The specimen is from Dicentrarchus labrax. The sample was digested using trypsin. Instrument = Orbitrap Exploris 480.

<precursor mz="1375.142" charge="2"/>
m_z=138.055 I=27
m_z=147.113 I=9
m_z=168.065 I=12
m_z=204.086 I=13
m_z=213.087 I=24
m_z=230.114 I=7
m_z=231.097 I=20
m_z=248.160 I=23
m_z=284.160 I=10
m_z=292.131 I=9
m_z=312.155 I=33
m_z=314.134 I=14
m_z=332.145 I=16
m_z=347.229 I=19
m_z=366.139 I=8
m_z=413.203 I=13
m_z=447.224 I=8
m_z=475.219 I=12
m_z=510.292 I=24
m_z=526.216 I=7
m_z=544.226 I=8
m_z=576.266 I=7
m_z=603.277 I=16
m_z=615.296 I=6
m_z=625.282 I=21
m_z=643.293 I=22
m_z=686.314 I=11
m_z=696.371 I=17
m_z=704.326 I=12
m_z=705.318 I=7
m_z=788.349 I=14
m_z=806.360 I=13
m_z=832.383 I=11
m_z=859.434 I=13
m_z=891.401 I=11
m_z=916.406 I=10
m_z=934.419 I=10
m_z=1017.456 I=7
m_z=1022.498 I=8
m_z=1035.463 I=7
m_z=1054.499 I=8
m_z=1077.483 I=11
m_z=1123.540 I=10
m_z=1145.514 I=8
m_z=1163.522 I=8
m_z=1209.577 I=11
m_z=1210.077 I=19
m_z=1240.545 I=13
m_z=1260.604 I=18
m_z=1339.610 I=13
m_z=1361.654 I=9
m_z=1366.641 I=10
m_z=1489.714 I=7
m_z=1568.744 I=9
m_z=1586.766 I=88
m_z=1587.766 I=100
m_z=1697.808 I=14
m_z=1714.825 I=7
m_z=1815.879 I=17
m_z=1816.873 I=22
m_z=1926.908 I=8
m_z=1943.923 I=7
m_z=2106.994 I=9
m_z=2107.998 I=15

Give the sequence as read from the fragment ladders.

With a charge of 2+, the precursor at m/z 1375.142 amounts to 2748.269 Da as a neutral molecule.

Stepping through the y ions from the C-terminus, beginning from water plus a proton (19.018):
y1 147.113: +128.095 = K
y2 248.160: +101.047 = T
y3 347.229: +99.069 = V
y4 510.292: +163.063 = Y
y5 696.371: +186.079 = W
y6 859.434: +163.063 = Y
y7 1022.498: +163.064 = Y
y8 1123.540: +101.042 = T
y9 1260.604: +137.064 = H
y10 1361.654: +101.050 = T
y 1489.714: +128.060 = possibly Q, or A + G
y 1586.766: +97.052 = P
y 1714.825: +128.059 = Q
y 1815.879: +101.054 = T
y 1943.923: +128.044 = Q
y 2106.994: +163.071 = Y
Spacing between the final y ion and MH+: 642.28 = an unassigned stretch

Starting from a proton (1.007), the b series reads from the N-terminus:
b2 231.097: +230.090 = possibly E + T, or M + V
b3 332.145: +101.048 = T
b5 544.226: +212.081 = possibly D + P
b6 643.293: +99.067 = V
b7 806.360: +163.067 = Y
b8 934.419: +128.059 = Q
b9 1035.463: +101.044 = T
b10 1163.522: +128.059 = Q

Partial sequence: <gap 230.090>T<gap 212.081>VYQTQP<gap 128.060>THTYYWYVTK.

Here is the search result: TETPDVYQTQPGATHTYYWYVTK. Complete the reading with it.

Gap 230.090 -> TE (230.090)
Gap 212.081 -> PD (212.080)
Gap 128.060 -> GA (128.059)
The peptide's calculated mass is 2748.271 Da.

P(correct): 0.99
Fragment matches: 147.11 y1; 213.09 b2-H2O; 230.11 internal QT; 231.10 b2; 248.16 y2; 292.13 internal YQ; 312.16 internal PDV; 314.13 b3-H2O; 332.15 b3; 347.23 y3; 413.20 internal TPDV; 475.22 internal PDVY; 510.29 y4; 526.22 b5-H2O; 544.23 b5; 603.28 internal PDVYQ; 615.30 a6; 625.28 b6-H2O; 643.29 b6; 696.37 y5; 704.33 internal PDVYQT; 788.35 b7-H2O; 806.36 b7; 859.43 y6; 916.41 b8-H2O; 934.42 b8; 1017.46 b9-H2O; 1022.50 y7; 1035.46 b9; 1123.54 y8; 1145.51 b10-H2O; 1163.52 b10; 1209.58 y20++; 1210.08 y20++ isotope; 1260.60 y9; 1361.65 y10; 1366.64 p-NH3++; 1489.71 y12; 1568.74 y13-H2O; 1586.77 y13; 1587.77 y13 isotope; 1697.81 y14-NH3; 1714.83 y14; 1815.88 y15; 1816.87 y15 isotope; 1926.91 y16-NH3; 1943.92 y16; 2106.99 y17; 2108.00 y17 isotope